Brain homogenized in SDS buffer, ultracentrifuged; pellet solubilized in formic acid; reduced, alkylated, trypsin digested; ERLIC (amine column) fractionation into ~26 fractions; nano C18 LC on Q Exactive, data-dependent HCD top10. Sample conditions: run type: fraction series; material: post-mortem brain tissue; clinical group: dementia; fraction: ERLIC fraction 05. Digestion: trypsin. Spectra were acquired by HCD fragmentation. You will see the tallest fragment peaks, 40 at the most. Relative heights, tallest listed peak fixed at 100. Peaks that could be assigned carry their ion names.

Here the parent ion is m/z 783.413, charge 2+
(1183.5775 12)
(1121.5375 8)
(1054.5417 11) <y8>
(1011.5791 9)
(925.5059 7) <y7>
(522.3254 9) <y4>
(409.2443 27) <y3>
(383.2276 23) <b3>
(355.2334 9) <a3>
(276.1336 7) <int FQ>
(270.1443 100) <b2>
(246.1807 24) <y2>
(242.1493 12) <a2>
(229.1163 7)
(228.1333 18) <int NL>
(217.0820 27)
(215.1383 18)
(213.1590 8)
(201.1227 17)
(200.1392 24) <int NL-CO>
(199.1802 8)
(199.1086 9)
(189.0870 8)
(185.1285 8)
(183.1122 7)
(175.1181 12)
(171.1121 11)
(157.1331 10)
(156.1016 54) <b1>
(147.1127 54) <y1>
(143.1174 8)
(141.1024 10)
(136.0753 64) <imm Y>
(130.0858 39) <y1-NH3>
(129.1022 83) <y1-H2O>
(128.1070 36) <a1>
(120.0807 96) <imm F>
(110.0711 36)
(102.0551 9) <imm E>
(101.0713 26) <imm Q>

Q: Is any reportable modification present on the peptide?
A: Yes, the peptide bears acetylation on the N-terminus.

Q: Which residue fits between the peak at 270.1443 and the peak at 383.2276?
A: The spacing comes out at 113.0833. That corresponds to leucine or isoleucine (L/I), residue mass 113.0841.

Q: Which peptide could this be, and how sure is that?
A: [+42.0106]-LNLEEFQQLYVK (prob. 99%)